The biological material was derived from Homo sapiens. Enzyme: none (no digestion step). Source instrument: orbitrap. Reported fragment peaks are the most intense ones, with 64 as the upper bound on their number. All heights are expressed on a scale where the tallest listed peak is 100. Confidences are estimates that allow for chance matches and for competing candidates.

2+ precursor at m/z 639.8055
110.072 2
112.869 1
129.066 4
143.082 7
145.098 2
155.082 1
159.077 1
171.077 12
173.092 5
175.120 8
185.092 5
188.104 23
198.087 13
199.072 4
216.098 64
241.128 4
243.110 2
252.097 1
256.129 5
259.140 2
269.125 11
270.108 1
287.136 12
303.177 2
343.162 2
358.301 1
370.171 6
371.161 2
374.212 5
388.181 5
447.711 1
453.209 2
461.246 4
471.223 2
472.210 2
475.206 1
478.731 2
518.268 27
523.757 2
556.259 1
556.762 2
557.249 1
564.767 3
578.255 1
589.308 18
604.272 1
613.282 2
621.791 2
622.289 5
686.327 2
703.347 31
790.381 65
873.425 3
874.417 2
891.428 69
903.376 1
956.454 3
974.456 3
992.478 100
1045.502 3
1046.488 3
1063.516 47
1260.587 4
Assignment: NTATTSNAGSAQR (almost certain, 99%)
Chemical formula: C48H83N19O22; Theoretical neutral mass: 1277.5960 Da; Mass error: +0.3 ppm; Cleavages seen: 11 of 12; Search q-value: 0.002; Protein match: Host cell factor 1 (HCFC1, P51610); Protein positions: 1303-1315; Taxon: Homo sapiens; Observed mass: 1277.596 Da; Order not shown by the fragments: N1-T2
Interpreted peaks: 129.066 is int(AG), 145.098 is int(TA-CO), 155.082 is int(TA-H2O), 159.077 is int(SA), 173.092 is int(TA), 175.120 is y1, 188.104 is a2, 198.087 is b2-H2O, 199.072 is b2-NH3, 216.098 is b2, 243.110 is int(NAG), 259.140 is a3, 269.125 is b3-H2O, 270.108 is b3-NH3, 287.136 is b3, 303.177 is y2, 370.171 is b4-H2O, 371.161 is b4-NH3, 374.212 is y3, 388.181 is b4, 461.246 is y4, 471.223 is b5-H2O, 472.210 is b5-NH3, 518.268 is y5, 589.308 is y6, 686.327 is y7-NH3, 703.347 is y7, 790.381 is y8, 873.425 is y9-H2O, 891.428 is y9, 974.456 is y10-H2O, 992.478 is y10, 1045.502 is y11-H2O, 1046.488 is y11-NH3, 1063.516 is y11